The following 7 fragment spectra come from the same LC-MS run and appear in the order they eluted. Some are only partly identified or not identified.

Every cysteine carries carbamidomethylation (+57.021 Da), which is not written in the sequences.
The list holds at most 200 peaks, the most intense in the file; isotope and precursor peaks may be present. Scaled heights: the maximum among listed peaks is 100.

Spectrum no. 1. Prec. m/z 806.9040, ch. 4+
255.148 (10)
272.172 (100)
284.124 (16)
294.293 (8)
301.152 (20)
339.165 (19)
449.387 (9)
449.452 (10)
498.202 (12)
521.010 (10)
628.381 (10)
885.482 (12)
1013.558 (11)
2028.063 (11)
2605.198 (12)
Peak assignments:
272.17  y2
628.38  y5
885.48  y7
1013.56  y8
301.15  b3
255.15  y2-NH3
284.12  b3-NH3
Candidates:
  QATMTETPTWHRPLQCSSVKQEVKEPR 60%
Observed mass: 3223.587 Da

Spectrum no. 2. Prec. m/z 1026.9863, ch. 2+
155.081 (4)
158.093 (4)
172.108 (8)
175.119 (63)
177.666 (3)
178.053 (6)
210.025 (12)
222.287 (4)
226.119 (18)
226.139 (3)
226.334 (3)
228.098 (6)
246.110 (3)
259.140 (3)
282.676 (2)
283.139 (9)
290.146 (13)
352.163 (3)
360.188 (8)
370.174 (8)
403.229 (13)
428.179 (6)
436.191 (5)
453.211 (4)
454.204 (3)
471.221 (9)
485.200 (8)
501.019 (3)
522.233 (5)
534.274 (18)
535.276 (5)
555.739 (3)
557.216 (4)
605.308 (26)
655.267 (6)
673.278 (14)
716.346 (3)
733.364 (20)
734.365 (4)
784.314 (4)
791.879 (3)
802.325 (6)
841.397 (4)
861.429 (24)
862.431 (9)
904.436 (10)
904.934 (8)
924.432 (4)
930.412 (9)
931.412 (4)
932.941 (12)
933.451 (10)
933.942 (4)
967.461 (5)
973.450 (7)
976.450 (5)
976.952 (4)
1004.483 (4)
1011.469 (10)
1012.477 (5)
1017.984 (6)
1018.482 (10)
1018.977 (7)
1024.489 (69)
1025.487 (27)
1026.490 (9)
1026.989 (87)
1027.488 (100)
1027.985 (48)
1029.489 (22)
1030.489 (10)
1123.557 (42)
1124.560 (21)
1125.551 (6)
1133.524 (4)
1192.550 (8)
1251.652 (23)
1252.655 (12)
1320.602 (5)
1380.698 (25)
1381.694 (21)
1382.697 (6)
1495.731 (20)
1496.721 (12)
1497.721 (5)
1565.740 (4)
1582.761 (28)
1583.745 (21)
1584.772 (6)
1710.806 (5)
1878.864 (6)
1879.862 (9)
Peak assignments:
175.12  y1
290.15  y2
403.23  y3
534.27  y4
605.31  y5
733.36  y6
861.43  y7
1024.49  y8
1123.56  y9
1251.65  y10
1380.70  y11
1495.73  y12
1582.76  y13
791.88  y13 2+
1710.81  y14
904.44  y15 2+
932.94  y16 2+
976.45  y17 2+
246.11  b3
471.22  b5
673.28  b7
802.33  b8
930.41  b9
1029.49  b10
1192.55  b11
1320.60  b12
1878.86  b17
158.09  y1-NH3
716.35  y6-NH3
1565.74  y13-NH3
924.43  y16-NH3 2+
967.46  y17-H2O 2+
228.10  b3-H2O
453.21  b5-H2O
655.27  b7-H2O
784.31  b8-H2O
1011.47  b10-H2O
1017.98  p-H2O 2+
1018.48  p-NH3 2+
1026.99  p 2+
155.08  int. GP
226.12  int. PQ
283.14  int. GPQ
370.17  int. SGPQ
428.18  int. PQSD
535.28  y4 iso1
734.37  y6 iso1
862.43  y7 iso1
904.93  y15 2+ iso1
931.41  b9 iso1
976.95  y17 2+ iso1
1012.48  b10-H2O iso1
1018.98  p-NH3 2+ iso1
1025.49  y8 iso1
1026.49  y8 iso2
1027.49  p 2+ iso1
1027.99  p 2+ iso2
1030.49  b10 iso1
1124.56  y9 iso1
1252.66  y10 iso1
1381.69  y11 iso1
1382.70  y11 iso2
1496.72  y12 iso1
1497.72  y12 iso2
1879.86  b17 iso1
Candidates:
  TSGPQSDEKVYQQAMLDR 99%
Bond coverage: 17 of 17; Species: Leishmania tarentolae; Observed mass: 2051.958 Da

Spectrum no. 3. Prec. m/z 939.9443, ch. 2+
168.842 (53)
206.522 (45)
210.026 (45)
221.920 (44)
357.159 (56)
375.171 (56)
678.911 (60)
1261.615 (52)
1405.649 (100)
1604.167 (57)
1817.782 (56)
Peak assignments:
1261.62  y12
1405.65  y14
375.17  b3
357.16  b3-H2O
Candidates:
  CTLVGSGCVVANEAQASR 60%
Observed mass: 1877.874 Da

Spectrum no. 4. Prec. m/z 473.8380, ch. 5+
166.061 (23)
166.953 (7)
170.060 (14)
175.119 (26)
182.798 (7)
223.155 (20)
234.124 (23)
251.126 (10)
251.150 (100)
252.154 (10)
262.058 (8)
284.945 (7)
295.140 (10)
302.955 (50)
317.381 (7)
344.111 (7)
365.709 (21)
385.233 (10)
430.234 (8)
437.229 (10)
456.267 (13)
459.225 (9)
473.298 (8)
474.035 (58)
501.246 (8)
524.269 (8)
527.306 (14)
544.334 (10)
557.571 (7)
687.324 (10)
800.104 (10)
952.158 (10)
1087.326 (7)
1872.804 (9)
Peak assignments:
175.12  y1
544.33  y5
365.71  y6 2+
430.23  y7 2+
251.15  b2
437.23  b3
385.23  y3-NH3
456.27  y4-NH3
527.31  y5-NH3
223.16  a2
501.25  int. SLYH
252.15  b2 iso1
Candidates:
  LHWSLYHPGASEQEWAAARR 90%
Bond coverage: 6 of 19; Species: Leishmania tarentolae; Observed mass: 2364.154 Da

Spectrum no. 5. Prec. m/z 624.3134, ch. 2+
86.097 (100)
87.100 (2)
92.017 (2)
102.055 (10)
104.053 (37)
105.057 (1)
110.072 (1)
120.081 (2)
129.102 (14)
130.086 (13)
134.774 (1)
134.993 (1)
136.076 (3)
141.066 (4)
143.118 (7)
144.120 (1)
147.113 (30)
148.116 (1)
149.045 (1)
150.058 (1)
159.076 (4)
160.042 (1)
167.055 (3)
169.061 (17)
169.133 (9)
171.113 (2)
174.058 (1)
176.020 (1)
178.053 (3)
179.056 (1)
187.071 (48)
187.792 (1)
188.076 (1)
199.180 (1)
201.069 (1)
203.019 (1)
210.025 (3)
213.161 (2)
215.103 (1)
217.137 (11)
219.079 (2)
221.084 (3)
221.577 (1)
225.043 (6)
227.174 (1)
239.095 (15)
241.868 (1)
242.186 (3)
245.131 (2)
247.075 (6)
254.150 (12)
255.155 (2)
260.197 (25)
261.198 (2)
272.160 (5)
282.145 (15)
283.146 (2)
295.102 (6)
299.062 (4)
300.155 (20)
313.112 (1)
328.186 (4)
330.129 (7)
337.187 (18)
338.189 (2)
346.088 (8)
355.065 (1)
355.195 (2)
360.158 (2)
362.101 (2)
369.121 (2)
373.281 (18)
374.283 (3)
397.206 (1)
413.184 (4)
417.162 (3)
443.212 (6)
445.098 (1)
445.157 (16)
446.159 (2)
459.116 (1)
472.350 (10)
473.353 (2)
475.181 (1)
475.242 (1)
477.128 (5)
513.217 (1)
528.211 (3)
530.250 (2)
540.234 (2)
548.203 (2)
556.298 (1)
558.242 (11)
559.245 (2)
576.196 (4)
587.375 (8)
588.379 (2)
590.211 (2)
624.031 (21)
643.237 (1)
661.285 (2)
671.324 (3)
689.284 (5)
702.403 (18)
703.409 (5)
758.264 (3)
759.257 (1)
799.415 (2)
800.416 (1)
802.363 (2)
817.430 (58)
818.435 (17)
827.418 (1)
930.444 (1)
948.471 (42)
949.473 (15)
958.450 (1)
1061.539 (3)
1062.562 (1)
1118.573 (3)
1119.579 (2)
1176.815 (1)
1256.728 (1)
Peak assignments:
147.11  y1
260.20  y2
373.28  y3
472.35  y4
587.38  y5
702.40  y6
817.43  y7
948.47  y8
1118.57  y10
187.07  b2
300.16  b3
129.10  y1-H2O
130.09  y1-NH3
242.19  y2-H2O
799.42  y7-H2O
169.06  b2-H2O
282.15  b3-H2O
413.18  b4-H2O
528.21  b5-H2O
643.24  b6-H2O
758.26  b7-H2O
102.06  a1
159.08  a2
272.16  a3
143.12  int. GL-CO
171.11  int. GL
199.18  int. LL-CO
213.16  int. VL
215.10  int. DV
217.14  int. LM-CO
219.08  int. MD-CO
227.17  int. LL
245.13  int. LM
247.08  int. MD
328.19  int. DVL
330.13  int. DDV
346.09  int. DDD
360.16  int. LMD
362.10  int. MDD
443.21  int. DDVL
445.16  int. DDDV
477.13  int. MDDD
86.10  L/I immonium
104.05  M immonium
87.10  L/I immonium iso1
105.06  M immonium iso1
144.12  int. GL-CO iso1
148.12  y1 iso1
188.08  b2 iso1
261.20  y2 iso1
283.15  b3-H2O iso1
374.28  y3 iso1
446.16  int. DDDV iso1
473.35  y4 iso1
588.38  y5 iso1
703.41  y6 iso1
800.42  y7-H2O iso1
818.44  y7 iso1
949.47  y8 iso1
1119.58  y10 iso1
Candidates:
  EGLMDDDVLLK 99%
Bond coverage: 10 of 10; Species: Leishmania tarentolae; Observed mass: 1246.612 Da

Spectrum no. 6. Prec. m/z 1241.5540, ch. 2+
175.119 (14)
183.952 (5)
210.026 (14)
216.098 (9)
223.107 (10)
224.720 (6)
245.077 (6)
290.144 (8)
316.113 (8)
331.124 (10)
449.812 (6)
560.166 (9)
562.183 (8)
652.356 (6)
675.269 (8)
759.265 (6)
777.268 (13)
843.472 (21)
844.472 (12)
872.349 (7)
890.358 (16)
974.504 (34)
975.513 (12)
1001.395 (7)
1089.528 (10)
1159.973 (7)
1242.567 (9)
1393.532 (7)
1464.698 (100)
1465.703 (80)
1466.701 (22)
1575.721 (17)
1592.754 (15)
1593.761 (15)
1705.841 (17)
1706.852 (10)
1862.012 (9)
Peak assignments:
175.12  y1
290.14  y2
843.47  y7
974.50  y8
1089.53  y9
1464.70  y12
1592.75  y13
1705.84  y14
216.10  b2
331.12  b3
777.27  b7
890.36  b8
1575.72  y13-NH3
560.17  b5-NH3
759.27  b7-H2O
872.35  b8-H2O
1001.40  b9-NH3
245.08  int. DE
316.11  int. DEA
844.47  y7 iso1
975.51  y8 iso1
1465.70  y12 iso1
1466.70  y12 iso2
1593.76  y13 iso1
1706.85  y14 iso1
Candidates:
  SQDMDEALQPFMDMPQSLKDR 99%
Bond coverage: 10 of 20; Species: Leishmania tarentolae; Observed mass: 2481.093 Da

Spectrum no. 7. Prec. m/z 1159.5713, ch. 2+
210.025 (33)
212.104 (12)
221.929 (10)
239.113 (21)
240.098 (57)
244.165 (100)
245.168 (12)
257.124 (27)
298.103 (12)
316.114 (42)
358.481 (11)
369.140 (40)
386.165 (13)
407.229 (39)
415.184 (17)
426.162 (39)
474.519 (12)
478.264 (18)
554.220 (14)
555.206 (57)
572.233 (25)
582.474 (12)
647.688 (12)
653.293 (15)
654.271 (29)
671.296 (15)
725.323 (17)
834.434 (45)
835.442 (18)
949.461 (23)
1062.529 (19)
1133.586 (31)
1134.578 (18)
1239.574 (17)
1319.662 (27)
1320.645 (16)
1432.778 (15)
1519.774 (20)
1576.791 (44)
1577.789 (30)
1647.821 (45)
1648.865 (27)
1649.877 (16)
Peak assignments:
244.17  y2
407.23  y3
478.26  y4
834.43  y8
949.46  y9
1062.53  y10
1133.59  y11
1319.66  y12
1519.77  y14
1576.79  y15
1647.82  y16
257.12  b2
386.17  b3
572.23  b5
671.30  b6
239.11  b2-H2O
240.10  b2-NH3
369.14  b3-NH3
426.16  b4-NH3
554.22  b5-H2O
555.21  b5-NH3
653.29  b6-H2O
654.27  b6-NH3
1239.57  b12-NH3
298.10  int. EGE-H2O
316.11  int. EGE
415.18  int. EGEV
245.17  y2 iso1
835.44  y8 iso1
1577.79  y15 iso1
Candidates:
  QQEGEVAGSLWALDGGELAYPK 99%
Bond coverage: 14 of 21; Species: Leishmania tarentolae; Observed mass: 2317.128 Da

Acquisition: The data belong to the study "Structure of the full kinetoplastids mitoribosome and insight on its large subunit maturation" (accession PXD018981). Species listed for the study: Leishmania tarentolae and Trypanosoma cruzi cruzi. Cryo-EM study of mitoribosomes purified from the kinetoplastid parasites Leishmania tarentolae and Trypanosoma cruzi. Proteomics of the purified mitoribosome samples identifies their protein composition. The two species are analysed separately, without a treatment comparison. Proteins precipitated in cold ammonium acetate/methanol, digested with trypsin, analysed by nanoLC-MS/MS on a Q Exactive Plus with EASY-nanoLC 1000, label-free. enzyme=trypsin.